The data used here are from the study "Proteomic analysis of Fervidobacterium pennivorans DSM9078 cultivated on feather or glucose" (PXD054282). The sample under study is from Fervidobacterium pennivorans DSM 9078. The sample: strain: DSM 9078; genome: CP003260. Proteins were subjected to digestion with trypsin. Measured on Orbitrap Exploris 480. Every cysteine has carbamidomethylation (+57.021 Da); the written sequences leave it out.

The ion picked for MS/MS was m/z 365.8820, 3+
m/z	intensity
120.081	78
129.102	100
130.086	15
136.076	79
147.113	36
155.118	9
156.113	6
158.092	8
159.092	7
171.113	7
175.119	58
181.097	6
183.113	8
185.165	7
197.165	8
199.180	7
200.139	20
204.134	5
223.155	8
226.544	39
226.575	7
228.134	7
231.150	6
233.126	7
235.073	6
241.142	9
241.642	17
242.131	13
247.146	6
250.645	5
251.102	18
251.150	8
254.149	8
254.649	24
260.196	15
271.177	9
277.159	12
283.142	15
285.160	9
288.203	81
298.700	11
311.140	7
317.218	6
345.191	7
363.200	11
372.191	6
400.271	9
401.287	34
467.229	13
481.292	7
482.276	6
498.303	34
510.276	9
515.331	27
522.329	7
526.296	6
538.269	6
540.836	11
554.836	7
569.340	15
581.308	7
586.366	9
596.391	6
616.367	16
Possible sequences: {"AKYFANILR": 0.99}
Modified residues: none
Error: +0.5 ppm
Backbone bonds with an ion: 7 of 8
Source protein: Glycosyltransferase (Ferpe_0918, H9UBY6)
Residues: 96-104
Protein's organism: Fervidobacterium pennivorans
Stretches of unproven order: A1-K2
Assignments:
120.081	78	immonium F
129.102	100	unknown
130.086	15	unknown
136.076	79	immonium Y
147.113	36	unknown
155.118	9	unknown
156.113	6	unknown
158.092	8	y1-NH3+
159.092	7	unknown
171.113	7	unknown
175.119	58	y1+
181.097	6	unknown
183.113	8	b2-NH3+
185.165	7	unknown
197.165	8	unknown
199.180	7	unknown
200.139	20	b2+
204.134	5	unknown
223.155	8	unknown
226.544	39	unknown
226.575	7	unknown
228.134	7	NI internal
231.150	6	unknown
233.126	7	unknown
235.073	6	unknown
241.142	9	unknown
241.642	17	unknown
242.131	13	unknown
247.146	6	unknown
250.645	5	unknown
251.102	18	unknown
251.150	8	unknown
254.149	8	unknown
254.649	24	unknown
260.196	15	unknown
271.177	9	y2-NH3+
277.159	12	unknown
283.142	15	YF-CO internal
285.160	9	unknown
288.203	81	y2+
298.700	11	unknown
311.140	7	YF internal
317.218	6	unknown
345.191	7	b3-H2O+
363.200	11	b3+
372.191	6	unknown
400.271	9	unknown
401.287	34	y3+
467.229	13	unknown
481.292	7	unknown
482.276	6	a4+
498.303	34	y4-NH3+
510.276	9	b4+
515.331	27	y4+
522.329	7	unknown
526.296	6	unknown
538.269	6	unknown
540.836	11	unknown
554.836	7	unknown
569.340	15	y5-NH3+
581.308	7	b5+
586.366	9	y5+
596.391	6	unknown
616.367	16	unknown